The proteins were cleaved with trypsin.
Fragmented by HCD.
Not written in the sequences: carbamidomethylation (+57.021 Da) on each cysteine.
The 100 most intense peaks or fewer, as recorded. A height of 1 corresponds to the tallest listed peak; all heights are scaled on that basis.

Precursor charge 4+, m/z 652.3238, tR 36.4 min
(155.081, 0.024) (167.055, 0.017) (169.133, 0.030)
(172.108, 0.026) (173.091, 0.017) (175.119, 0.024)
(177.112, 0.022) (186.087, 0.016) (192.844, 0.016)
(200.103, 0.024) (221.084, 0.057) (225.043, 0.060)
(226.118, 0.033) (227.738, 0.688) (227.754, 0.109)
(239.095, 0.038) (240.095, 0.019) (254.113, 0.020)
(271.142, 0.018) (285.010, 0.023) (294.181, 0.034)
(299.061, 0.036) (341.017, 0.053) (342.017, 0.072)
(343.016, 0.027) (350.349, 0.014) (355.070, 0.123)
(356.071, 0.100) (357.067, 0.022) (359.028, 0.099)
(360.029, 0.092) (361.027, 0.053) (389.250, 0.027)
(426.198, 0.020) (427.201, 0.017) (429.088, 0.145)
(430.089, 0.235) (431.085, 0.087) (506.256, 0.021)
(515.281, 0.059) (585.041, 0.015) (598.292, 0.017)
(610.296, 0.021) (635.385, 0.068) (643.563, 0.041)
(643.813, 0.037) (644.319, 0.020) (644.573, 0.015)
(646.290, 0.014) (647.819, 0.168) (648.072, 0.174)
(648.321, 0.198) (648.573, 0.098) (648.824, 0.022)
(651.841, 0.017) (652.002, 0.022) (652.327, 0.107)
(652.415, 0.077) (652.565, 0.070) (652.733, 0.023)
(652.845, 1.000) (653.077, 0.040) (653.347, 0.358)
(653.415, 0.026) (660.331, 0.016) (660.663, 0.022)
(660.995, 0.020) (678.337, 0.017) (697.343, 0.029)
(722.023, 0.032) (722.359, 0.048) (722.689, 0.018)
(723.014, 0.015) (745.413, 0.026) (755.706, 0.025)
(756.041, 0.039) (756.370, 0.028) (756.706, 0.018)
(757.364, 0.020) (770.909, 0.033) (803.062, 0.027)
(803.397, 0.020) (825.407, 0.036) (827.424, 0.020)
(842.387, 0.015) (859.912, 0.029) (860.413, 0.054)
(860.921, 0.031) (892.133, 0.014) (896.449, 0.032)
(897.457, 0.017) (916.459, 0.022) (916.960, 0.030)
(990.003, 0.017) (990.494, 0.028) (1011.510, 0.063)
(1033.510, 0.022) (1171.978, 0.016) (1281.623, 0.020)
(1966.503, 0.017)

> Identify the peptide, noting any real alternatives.
QAAATGQFLSNVHFTHAFSSDLTR (99%)

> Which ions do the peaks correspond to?
175.119: y1, 389.250: y3, 678.337: y6, 825.407: y7, 896.449: y8, 1033.510: y9, 1281.623: y11, 859.912: y15^2+, 916.459: y16^2+, 990.003: y17^2+, 660.331: y17^3+, 722.023: y19^3+, 755.706: y20^3+, 803.062: y22^3+, 200.103: b2, 271.142: b3, 254.113: b3-NH3, 426.198: b5-NH3, 610.296: b7-H2O, 172.108: a2, 647.819: prec-H2O^4+, 648.072: prec-NH3^4+, 652.327: prec^4+, 648.321: prec-NH3^4+ isotope, 648.573: prec-NH3^4+ 2nd isotope, 648.824: prec-NH3^4+ 3rd isotope, 660.663: y17^3+ isotope, 660.995: y17^3+ 2nd isotope, 722.359: y19^3+ isotope, 722.689: y19^3+ 2nd isotope, 756.041: y20^3+ isotope, 756.370: y20^3+ 2nd isotope, 756.706: y20^3+ 3rd isotope, 803.397: y22^3+ isotope, 860.413: y15^2+ isotope, 860.921: y15^2+ 2nd isotope, 897.457: y8 isotope, 916.960: y16^2+ isotope

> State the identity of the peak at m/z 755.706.
m/z 755.706 is y20^3+: the last 20 residues (TGQFLSNVHFTHAFSSDLTR), charge 3+.

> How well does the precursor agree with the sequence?
The deviation from the calculated m/z of 652.3241 is -0.5 ppm.